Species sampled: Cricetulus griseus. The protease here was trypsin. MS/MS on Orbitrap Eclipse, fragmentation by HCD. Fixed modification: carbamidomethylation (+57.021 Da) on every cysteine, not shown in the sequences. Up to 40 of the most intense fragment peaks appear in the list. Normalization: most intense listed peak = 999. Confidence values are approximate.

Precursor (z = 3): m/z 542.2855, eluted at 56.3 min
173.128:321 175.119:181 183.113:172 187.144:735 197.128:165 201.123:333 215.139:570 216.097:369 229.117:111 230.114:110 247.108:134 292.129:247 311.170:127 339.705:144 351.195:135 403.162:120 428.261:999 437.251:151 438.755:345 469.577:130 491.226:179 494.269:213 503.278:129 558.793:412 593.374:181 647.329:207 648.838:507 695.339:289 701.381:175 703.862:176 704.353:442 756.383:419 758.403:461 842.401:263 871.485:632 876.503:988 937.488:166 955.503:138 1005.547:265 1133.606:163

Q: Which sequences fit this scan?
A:
* LSQYQEPTHLPGVR (99%)

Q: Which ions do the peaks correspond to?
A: 428.26 = y4+, 876.50 = y8+, 648.84 = y11++, 704.35 = y12-NH3++, 756.38 = y13++, 558.79 = y10-NH3++, 216.10 = SQ internal, 438.76 = y8++, 201.12 = b2+, 173.13 = a2+, 1005.55 = y9+, 292.13 = QY internal, 494.27 = y9-H2O++, 175.12 = y1+, 703.86 = y12-H2O++, 183.11 = b2-H2O+, 1133.61 = y10+, 339.71 = y6++, 503.28 = y9++, 311.17 = b3-H2O+